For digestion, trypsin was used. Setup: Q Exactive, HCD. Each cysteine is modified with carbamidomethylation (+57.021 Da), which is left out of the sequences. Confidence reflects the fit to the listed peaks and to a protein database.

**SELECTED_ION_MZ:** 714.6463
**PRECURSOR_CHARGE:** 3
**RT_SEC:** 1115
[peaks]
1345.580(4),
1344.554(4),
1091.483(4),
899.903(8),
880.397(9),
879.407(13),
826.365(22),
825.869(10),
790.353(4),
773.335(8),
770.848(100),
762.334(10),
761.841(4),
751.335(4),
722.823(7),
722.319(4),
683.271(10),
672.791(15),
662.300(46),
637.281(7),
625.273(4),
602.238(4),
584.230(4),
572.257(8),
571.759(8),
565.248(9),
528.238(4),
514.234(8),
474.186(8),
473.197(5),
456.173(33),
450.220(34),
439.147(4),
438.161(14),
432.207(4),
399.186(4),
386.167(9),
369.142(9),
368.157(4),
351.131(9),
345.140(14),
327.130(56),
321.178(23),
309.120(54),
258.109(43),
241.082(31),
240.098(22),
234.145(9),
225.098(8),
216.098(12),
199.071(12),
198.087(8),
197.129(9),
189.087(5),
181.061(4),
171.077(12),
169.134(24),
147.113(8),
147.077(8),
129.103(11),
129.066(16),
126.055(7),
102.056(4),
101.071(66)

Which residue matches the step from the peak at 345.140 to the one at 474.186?
The residue mass of glutamate (E) is 129.043, which matches the gap of 129.046.

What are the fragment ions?
101.07 = Q immonium | 102.06 = a1 | 129.10 = y1-H2O | 147.11 = y1 | 169.13 = int(PV-CO) | 189.09 = a2 | 197.13 = int(PV) | 198.09 = int(SQ-H2O) | 199.07 = b2-H2O | 216.10 = int(SQ) | 225.10 = int(SH) | 234.15 = y2 | 240.10 = int(QE-H2O) | 258.11 = int(QE) | 321.18 = y3 | 327.13 = b3-H2O | 345.14 = b3 | 368.16 = int(QEQ-H2O) | 386.17 = int(QEQ) | 399.19 = int(PVSD) | 432.21 = y4-H2O | 450.22 = y4 | 456.17 = b4-H2O | 473.20 = int(SQEQ) | 474.19 = b4 | 528.24 = y9++ | 565.25 = y5 | 571.76 = y10++ | 572.26 = y10++ iso1 | 584.23 = b5-H2O | 602.24 = b5 | 662.30 = y6 | 672.79 = y12++ | 722.32 = y13++ | 761.84 = y14-H2O++ | 762.33 = y14-NH3++ | 770.85 = y14++ | 773.34 = y7-NH3 | 790.35 = y7 | 825.87 = y15-H2O++ | 826.37 = y15-NH3++ | 1344.55 = y12

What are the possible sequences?
ESQEQPVSDSHQQPN[Deamidated]ESSK
Probability correct: 98%
Next best: nothing close

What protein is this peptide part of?
SPARC-like protein 1 (Sparcl1, P70663, Mus musculus), residues 154 to 172.

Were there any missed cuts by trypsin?
Zero missed sites.

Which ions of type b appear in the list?
b3, b4 and b5.